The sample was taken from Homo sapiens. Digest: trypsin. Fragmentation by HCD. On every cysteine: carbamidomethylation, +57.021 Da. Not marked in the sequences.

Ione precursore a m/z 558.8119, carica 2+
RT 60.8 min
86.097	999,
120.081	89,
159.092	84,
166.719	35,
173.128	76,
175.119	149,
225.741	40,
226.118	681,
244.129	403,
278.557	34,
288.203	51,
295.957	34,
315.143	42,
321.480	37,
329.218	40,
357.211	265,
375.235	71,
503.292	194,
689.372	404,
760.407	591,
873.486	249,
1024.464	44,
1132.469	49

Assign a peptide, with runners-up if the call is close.
  (carb)-SLLAWQSLR [0.99]

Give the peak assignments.
y(1) +R (175.119) | y(2) +L (288.203) | y(3) +S (375.235) | y(4) +Q (503.292) | y(5) +W (689.372) | y(6) +A (760.407) | y(7) +L (873.486) | b(2) +(carb)-SL (244.129) | b(3) +L (357.211) | b(2)-H2O (226.118) | a(3) (329.218) | int. WQ (315.143) | Imm-L/I (86.097) | Imm-W (159.092)

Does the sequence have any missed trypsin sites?
Missed sites: 0.